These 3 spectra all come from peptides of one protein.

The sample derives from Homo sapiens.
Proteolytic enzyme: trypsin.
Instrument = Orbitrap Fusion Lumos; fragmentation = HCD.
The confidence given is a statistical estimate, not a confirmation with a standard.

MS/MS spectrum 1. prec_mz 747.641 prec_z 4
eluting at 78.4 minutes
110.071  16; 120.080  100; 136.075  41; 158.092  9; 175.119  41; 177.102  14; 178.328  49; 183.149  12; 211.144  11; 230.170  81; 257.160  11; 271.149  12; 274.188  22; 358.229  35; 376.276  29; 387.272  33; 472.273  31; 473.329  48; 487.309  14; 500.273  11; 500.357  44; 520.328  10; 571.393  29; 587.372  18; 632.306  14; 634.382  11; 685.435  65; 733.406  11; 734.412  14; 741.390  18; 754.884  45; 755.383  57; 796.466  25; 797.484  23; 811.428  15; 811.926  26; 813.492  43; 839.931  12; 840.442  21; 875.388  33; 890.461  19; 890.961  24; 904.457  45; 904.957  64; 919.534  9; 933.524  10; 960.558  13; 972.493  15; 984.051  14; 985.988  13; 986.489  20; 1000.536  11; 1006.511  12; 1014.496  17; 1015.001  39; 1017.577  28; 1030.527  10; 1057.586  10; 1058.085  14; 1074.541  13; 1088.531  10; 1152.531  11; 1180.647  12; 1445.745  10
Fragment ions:
m/z 175.12: y1 +R
m/z 274.19: y2 +V
m/z 387.27: y3 +I
m/z 500.36: y4 +L
m/z 571.39: y5 +A
m/z 685.44: y6 +N
m/z 813.49: y7 +Q
m/z 960.56: y8 +F
m/z 1017.58: y9 +G
m/z 1180.65: y10 +Y
m/z 358.23: b1 +(tmt)-Q
m/z 472.27: b2 +N
m/z 632.31: b3 +C(cam)
m/z 875.39: b5 +DQ
m/z 754.88: b8²⁺ +FEK(tmt)
m/z 811.43: b9²⁺ +L
m/z 839.93: b10²⁺ +G
m/z 904.46: b11²⁺ +E
m/z 985.99: b12²⁺ +Y
m/z 1014.50: b13²⁺ +G
m/z 158.09: y1-NH3
m/z 257.16: y2-NH3
m/z 796.47: y7-NH3
m/z 487.31: int(EK(tmt))
m/z 120.08: immonium F
m/z 136.08: immonium Y
m/z 230.17: intact tag
m/z 755.38: b8²⁺ isotope
m/z 811.93: b9²⁺ isotope
m/z 904.96: b11²⁺ isotope
m/z 986.49: b12²⁺ isotope
m/z 1015.00: b13²⁺ isotope
Potential peptides:
#1 (tmt)-QNC(cam)DQFEK(tmt)LGEYGFQNALIVR, 0.99

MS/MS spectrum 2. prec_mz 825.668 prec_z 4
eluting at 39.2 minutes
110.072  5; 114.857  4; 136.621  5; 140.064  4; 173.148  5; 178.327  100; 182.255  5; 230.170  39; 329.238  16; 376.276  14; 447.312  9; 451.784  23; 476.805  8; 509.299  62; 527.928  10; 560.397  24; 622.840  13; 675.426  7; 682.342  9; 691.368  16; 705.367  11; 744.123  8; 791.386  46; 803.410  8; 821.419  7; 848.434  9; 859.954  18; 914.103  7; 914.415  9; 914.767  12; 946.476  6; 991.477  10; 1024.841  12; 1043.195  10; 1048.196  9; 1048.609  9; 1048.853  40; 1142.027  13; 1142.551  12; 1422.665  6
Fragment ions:
m/z 376.28: y1 +K(tmt)
m/z 447.31: y2 +A
m/z 560.40: y3 +L
m/z 675.43: y4 +D
m/z 451.78: y6²⁺ +RA
m/z 509.30: y7²⁺ +D
m/z 682.34: y10²⁺ +C(cam)AD
m/z 803.41: y12²⁺ +LE
m/z 859.95: y13²⁺ +L
m/z 329.24: b1 +(tmt)-V
m/z 476.81: b4²⁺ +HK(tmt)E
m/z 705.37: b7²⁺ +C(cam)C(cam)H
m/z 791.39: b9²⁺ +GD
m/z 527.93: b9³⁺
m/z 1142.03: b15²⁺
m/z 914.10: b19³⁺
m/z 821.42: p-NH3⁴⁺
m/z 110.07: immonium H
m/z 230.17: intact tag
Potential peptides:
#1 (tmt)-VHK(tmt)EC(cam)C(cam)HGDLLEC(cam)ADDRADLAK(tmt), 0.99

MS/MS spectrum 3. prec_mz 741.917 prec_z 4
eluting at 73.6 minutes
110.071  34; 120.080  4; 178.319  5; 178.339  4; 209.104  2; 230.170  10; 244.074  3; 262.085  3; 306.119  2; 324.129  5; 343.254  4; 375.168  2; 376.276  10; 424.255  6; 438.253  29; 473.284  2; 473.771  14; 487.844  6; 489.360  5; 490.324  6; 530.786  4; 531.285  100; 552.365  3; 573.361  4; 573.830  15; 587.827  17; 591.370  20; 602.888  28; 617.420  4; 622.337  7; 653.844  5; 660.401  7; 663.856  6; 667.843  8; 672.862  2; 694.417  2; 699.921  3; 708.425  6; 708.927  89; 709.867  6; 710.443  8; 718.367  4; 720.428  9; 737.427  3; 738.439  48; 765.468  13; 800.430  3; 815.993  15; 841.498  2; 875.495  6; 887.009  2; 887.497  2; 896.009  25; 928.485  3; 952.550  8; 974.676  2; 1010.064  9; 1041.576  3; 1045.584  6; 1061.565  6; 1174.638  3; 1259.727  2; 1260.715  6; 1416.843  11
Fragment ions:
m/z 376.28: y1 +K(tmt)
m/z 489.36: y2 +I
m/z 617.42: y3 +Q
m/z 974.68: y4 +K(tmt)
m/z 487.84: y4²⁺
m/z 552.37: y5²⁺ +E
m/z 602.89: y6²⁺ +T
m/z 660.40: y7²⁺ +D
m/z 1416.84: y8 +P
m/z 708.93: y8²⁺
m/z 765.47: y9²⁺ +L
m/z 815.99: y10²⁺ +T
m/z 896.01: y11²⁺ +C(cam)
m/z 952.55: y12²⁺ +I
m/z 1010.06: y13²⁺ +D
m/z 1045.58: y14²⁺ +A
m/z 343.25: b1 +(tmt)-L
m/z 490.32: b2 +F
m/z 591.37: b3 +T
m/z 738.44: b4 +F
m/z 875.50: b5 +H
m/z 438.25: b5²⁺
m/z 473.77: b6²⁺ +A
m/z 1061.57: b7 +D
m/z 531.29: b7²⁺
m/z 1174.64: b8 +I
m/z 587.83: b8²⁺
m/z 667.84: b9²⁺ +C(cam)
m/z 718.37: b10²⁺ +T
m/z 699.92: y8-H2O²⁺
m/z 887.01: y11-H2O²⁺
m/z 887.50: y11-NH3²⁺
m/z 573.36: b3-H2O
m/z 720.43: b4-H2O
m/z 710.44: a4
m/z 209.10: int(HA)
m/z 244.07: int(C(cam)T-H2O)
m/z 262.09: int(C(cam)T)
m/z 324.13: int(HAD)
m/z 375.17: int(IC(cam)T)
m/z 800.43: int(PDTEK(tmt))
m/z 110.07: immonium H
m/z 120.08: immonium F
m/z 230.17: intact tag
Potential peptides:
#1 (tmt)-LFTFHADIC(cam)TLPDTEK(tmt)QIK(tmt), 0.99

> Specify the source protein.
Albumin (ALB, P02769, Bos taurus).

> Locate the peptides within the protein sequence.
VHKECCHGDLLECADDRADLAK (264-285), QNCDQFEKLGEYGFQNALIVR (413-433), LFTFHADICTLPDTEKQIK (529-547).

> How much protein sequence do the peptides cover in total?
10% coverage, from 62 of 607 residues.